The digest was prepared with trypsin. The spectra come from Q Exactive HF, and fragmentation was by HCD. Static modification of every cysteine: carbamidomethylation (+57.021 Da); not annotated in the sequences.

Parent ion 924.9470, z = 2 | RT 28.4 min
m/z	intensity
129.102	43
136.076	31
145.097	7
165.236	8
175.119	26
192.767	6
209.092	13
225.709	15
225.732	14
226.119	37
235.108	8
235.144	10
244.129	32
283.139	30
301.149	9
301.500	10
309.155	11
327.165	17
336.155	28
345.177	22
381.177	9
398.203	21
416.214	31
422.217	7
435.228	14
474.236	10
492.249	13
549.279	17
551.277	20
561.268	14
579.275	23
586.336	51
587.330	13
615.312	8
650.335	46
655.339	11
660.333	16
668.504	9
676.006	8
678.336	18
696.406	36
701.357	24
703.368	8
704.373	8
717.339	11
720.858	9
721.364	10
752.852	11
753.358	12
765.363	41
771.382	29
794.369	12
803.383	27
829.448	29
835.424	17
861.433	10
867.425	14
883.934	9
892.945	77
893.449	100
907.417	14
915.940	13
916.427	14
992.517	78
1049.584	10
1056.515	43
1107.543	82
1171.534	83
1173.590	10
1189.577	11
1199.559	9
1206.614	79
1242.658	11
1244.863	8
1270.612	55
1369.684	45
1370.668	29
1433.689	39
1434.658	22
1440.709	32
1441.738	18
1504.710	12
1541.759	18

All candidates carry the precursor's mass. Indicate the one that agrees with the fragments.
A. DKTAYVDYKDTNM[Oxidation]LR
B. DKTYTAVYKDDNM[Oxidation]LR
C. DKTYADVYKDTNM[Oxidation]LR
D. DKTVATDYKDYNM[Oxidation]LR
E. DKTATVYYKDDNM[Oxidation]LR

A, i.e. DKTAYVDYKDTNM[Oxidation]LR.

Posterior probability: 0.99
Ions assigned:
ion	m/z
y7	893.449
y9	1171.534
y9-CH4SO	1107.543
y10-CH4SO	1206.614
y8-CH4SO	992.517
precursor-CH4SO++	892.945
y10	1270.612
y5	650.335
y8	1056.515
y6	765.363
y11	1433.689
b2-H2O	226.119
b2	244.129
y12-CH4SO	1440.709
immonium Y	136.076
b4	416.214
y13-CH4SO++	771.382
y7-CH4SO	829.448
int TAY	336.155
y13++	803.383
y1	175.119
y6-CH4SO	701.357
b5	579.275
b3	345.177
b4-H2O	398.203
y13-CH4SO	1541.759
b6	678.336
b3-H2O	327.165
y4	549.279
b6-H2O	660.333
b5-H2O	561.268
precursor-NH3++	916.427
y14++	867.425
precursor-H2O++	915.940
y12++ 13C	753.358
y12	1504.710
y13-H2O++	794.369
y11++	717.339
y12++	752.852
y12-CH4SO++ 13C	721.364
y12-CH4SO++	720.858
b10	1199.559
int AY	235.108